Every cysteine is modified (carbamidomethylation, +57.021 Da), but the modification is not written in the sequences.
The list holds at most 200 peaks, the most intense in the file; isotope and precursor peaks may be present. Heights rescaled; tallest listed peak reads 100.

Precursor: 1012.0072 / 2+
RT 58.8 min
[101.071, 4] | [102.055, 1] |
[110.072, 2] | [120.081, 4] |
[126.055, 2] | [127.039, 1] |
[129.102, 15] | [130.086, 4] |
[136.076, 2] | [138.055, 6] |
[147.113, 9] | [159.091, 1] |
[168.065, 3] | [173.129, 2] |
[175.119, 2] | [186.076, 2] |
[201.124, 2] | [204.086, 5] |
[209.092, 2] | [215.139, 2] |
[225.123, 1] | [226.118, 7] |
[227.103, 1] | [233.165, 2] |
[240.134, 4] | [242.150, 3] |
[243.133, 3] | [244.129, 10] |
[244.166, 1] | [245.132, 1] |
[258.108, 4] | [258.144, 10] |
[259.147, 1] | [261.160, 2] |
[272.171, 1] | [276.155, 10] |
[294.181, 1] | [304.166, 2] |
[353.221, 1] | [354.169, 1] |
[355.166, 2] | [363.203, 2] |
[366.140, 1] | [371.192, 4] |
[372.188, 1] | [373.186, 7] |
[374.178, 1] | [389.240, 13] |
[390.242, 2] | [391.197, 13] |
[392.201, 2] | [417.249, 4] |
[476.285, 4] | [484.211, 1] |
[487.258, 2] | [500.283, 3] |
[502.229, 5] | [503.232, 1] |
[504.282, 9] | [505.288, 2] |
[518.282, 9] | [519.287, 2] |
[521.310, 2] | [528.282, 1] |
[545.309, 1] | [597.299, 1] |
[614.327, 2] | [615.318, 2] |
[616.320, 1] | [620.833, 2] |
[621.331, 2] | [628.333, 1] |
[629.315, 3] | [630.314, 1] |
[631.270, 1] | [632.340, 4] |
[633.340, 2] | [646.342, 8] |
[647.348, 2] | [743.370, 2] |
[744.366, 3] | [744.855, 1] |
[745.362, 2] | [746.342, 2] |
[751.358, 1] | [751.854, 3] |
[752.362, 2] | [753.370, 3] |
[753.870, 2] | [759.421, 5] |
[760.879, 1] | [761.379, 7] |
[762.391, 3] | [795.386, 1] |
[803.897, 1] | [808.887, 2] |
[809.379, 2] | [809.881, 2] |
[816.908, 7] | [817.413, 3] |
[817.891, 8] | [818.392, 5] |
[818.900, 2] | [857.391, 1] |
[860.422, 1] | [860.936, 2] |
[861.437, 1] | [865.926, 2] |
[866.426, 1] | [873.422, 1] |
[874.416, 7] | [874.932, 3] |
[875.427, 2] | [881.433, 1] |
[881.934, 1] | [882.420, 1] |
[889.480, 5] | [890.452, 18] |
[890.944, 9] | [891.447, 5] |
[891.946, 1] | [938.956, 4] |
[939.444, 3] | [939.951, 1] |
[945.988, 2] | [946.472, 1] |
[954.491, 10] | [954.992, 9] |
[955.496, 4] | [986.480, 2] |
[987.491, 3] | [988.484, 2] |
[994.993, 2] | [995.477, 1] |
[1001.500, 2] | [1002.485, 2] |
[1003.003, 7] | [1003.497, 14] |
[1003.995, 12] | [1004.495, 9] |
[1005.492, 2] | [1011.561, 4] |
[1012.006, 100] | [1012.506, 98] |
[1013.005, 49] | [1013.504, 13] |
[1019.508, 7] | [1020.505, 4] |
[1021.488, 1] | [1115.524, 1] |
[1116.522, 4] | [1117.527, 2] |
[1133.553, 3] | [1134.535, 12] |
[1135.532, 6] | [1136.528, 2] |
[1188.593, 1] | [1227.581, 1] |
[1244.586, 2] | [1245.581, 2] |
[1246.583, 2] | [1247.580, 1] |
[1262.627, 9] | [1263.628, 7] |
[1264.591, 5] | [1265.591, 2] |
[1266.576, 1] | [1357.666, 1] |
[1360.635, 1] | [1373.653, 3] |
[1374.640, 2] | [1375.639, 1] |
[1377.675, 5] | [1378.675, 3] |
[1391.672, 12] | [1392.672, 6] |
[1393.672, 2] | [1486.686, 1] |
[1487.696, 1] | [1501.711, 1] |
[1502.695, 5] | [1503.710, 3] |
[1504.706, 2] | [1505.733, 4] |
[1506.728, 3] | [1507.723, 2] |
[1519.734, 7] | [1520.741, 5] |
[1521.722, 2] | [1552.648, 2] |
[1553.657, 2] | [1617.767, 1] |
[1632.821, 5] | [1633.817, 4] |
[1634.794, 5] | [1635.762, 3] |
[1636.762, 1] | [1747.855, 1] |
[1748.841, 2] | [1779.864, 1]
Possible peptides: {"DKFLQEKDEMLQELEK": 0.99}
Molecular formula: C88H143N21O31S; Mass error: +0.9 ppm; Measured neutral mass: 2022.000 Da; Order not shown by the fragments: none
Labelled peaks: 147.113 y(1), 276.155 y(2), 389.240 y(3), 518.282 y(4), 646.342 y(5), 759.421 y(6), 1019.508 y(8), 1134.535 y(9), 1262.627 y(10), 1391.672 y(11), 1519.734 y(12), 1632.821 y(13), 816.908 y(13)++, 1779.864 y(14), 954.491 y(15)++, 244.129 b(2), 391.197 b(3), 504.282 b(4), 632.340 b(5), 761.379 b(6), 889.480 b(7), 1133.553 b(9), 1264.591 b(10), 1377.675 b(11), 1505.733 b(12), 753.370 b(12)++, 1634.794 b(13), 817.891 b(13)++, 1747.855 b(14), 938.956 b(15)++, 129.102 y(1)-H2O, 130.086 y(1)-NH3, 258.144 y(2)-H2O, 628.333 y(5)-H2O, 629.315 y(5)-NH3, 1001.500 y(8)-H2O, 1002.485 y(8)-NH3, 1373.653 y(11)-H2O, 1501.711 y(12)-H2O, 1502.695 y(12)-NH3, 751.358 y(12)-H2O++, 751.854 y(12)-NH3++, 881.433 y(14)-H2O++, 945.988 y(15)-NH3++, 226.118 b(2)-H2O, 227.103 b(2)-NH3, 373.186 b(3)-H2O, 487.258 b(4)-NH3, 614.327 b(5)-H2O, 615.318 b(5)-NH3, 743.370 b(6)-H2O, 744.366 b(6)-NH3, 987.491 b(8)-NH3, 1115.524 b(9)-H2O, 1116.522 b(9)-NH3, 1360.635 b(11)-NH3, 744.855 b(12)-NH3++, 1617.767 b(13)-NH3, 808.887 b(13)-H2O++, 809.379 b(13)-NH3++, 865.926 b(14)-NH3++, 363.203 a(3), 476.285 a(4), 1003.003 precursor-H2O++, 1003.497 precursor-NH3++, 1012.006 precursor++, 215.139 internal EL-CO, 225.123 internal EL-H2O, 233.165 internal FL-CO, 242.150 internal LQ, 243.133 internal EL, 245.132 internal ML, 258.108 internal QE, 261.160 internal FL, 371.192 internal LQE, 374.178 internal EML, 101.071 Q immonium, 102.055 E immonium, 120.081 F immonium, 259.147 y(2)-H2O isotope, 390.242 y(3) isotope, 392.201 b(3) isotope, 505.288 b(4) isotope, 519.287 y(4) isotope, 616.320 b(5)-NH3 isotope, 630.314 y(5)-NH3 isotope, 633.340 b(5) isotope, 647.348 y(5) isotope, 745.362 b(12)-NH3++ isotope, 752.362 y(12)-NH3++ isotope, 753.870 b(12)++ isotope, 809.881 b(13)-NH3++ isotope, 817.413 y(13)++ isotope, 818.392 b(13)++ isotope, 818.900 b(13)++ 2nd isotope, 866.426 b(14)-NH3++ isotope, 881.934 y(14)-H2O++ isotope, 954.992 y(15)++ isotope, 955.496 y(15)++ 2nd isotope, 1003.995 precursor-NH3++ isotope, 1004.495 precursor-NH3++ 2nd isotope, 1012.506 precursor++ isotope, 1013.005 precursor++ 2nd isotope, 1013.504 precursor++ 3rd isotope, 1020.505 y(8) isotope, 1117.527 b(9)-NH3 isotope, 1135.532 y(9) isotope, 1136.528 y(9) 2nd isotope, 1263.628 y(10) isotope, 1265.591 b(10) isotope, 1378.675 b(11) isotope, 1392.672 y(11) isotope, 1393.672 y(11) 2nd isotope, 1503.710 y(12)-NH3 isotope, 1504.706 y(12)-NH3 2nd isotope, 1506.728 b(12) isotope, 1507.723 b(12) 2nd isotope, 1520.741 y(12) isotope, 1633.817 y(13) isotope

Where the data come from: The sample was taken from Homo sapiens. Experimental condition: material: ejaculated spermatozoa. The enzyme used for digestion was trypsin. The fragmentation method was HCD.